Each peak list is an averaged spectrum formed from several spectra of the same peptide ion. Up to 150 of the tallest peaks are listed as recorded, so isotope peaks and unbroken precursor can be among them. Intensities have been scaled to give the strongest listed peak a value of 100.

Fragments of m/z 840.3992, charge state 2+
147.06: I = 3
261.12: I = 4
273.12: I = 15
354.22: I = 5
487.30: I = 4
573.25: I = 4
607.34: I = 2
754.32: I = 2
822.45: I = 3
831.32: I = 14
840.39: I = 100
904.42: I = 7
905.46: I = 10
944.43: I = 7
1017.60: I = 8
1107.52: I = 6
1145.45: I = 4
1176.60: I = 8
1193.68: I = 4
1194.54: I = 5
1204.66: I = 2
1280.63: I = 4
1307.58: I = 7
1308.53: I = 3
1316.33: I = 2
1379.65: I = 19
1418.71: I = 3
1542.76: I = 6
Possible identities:
#1 HYADTQDLYSLPEK - near certain
Mods: none
Formula: C75H110N18O26
Bonds covered: 8 of 13
Stretches of unproven order: A3-D4, T5-L8, P12-E13
What each peak is:
- y_12, 1379.65
- a_2, 273.12
- y_10-17 or b_10-18, 1176.60
- b_11, 1307.58
- b_8, 944.43
- b_9, 1107.52
- y_13, 1542.76
- b_10, 1194.54
- b_3-18, 354.22
- y_5, 573.25
- b_4, 487.30
- y_10, 1193.68
- y_1, 147.06
- b_11+i, 1308.53

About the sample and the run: organism=Escherichia coli. Fragmentation | HCD. Fragments were measured at unit resolution, so match them within 0.5 m/z.